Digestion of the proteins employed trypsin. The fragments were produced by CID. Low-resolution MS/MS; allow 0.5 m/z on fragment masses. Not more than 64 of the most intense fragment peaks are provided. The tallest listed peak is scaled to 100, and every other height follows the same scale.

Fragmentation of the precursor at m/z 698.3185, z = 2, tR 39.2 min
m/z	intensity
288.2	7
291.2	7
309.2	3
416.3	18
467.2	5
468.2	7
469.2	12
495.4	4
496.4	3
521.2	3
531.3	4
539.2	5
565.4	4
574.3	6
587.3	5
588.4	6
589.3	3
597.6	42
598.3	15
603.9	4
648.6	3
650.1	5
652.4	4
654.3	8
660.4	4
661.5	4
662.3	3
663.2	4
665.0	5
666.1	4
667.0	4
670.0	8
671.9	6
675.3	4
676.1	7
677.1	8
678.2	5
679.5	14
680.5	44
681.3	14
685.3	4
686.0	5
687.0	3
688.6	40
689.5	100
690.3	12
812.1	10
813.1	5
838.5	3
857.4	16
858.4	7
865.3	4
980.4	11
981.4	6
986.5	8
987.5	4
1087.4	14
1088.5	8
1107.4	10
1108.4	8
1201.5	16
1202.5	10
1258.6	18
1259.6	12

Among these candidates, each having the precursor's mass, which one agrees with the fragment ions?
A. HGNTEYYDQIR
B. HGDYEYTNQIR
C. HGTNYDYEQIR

Option: A; peptide: HGNTEYYDQIR.

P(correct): 99%
Annotation: 288.2 (y2); 291.2 (b3-18); 309.2 (b3); 416.3 (y3); 521.2 (b5-18); 531.3 (y4); 539.2 (b5); 685.3 (b6-17); 689.5 (precursor-18^2); 857.4 (y6); 858.4 (y6+i); 865.3 (b7); 980.4 (b8); 981.4 (b8+i); 986.5 (y7); 987.5 (y7+i); 1087.4 (y8); 1088.5 (y8+i); 1108.4 (b9); 1201.5 (y9); 1202.5 (y9+i); 1258.6 (y10); 1259.6 (y10+i)